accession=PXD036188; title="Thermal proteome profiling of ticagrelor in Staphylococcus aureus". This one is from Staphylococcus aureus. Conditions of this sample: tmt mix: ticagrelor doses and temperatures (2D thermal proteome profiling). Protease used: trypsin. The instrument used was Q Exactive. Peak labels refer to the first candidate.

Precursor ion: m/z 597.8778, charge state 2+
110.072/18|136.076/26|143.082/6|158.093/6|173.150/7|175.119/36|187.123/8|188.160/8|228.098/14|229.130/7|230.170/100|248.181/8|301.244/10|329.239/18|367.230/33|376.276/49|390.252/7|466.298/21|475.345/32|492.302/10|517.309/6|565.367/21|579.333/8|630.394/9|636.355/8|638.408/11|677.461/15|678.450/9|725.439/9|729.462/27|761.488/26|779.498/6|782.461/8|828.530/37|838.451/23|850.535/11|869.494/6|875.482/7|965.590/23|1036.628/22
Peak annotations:
- 110.072: H immonium
- 158.093: y1-NH3
- 175.119: y1
- 229.130: y2-NH3
- 230.170: tag ion
- 367.230: b1
- 390.252: b5(2+)
- 466.298: b2
- 517.309: y5
- 565.367: b3
- 630.394: y6
- 678.450: b4
- 729.462: y7
- 761.488: b5-H2O
- 779.498: b5
- 828.530: y8
- 850.535: b6
Putative IDs:
1) (+229.16)-HVVITAVAR (secure, 99%)
Precursor mass error: -3.1 ppm; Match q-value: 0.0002; Order not shown by the fragments: V7-A8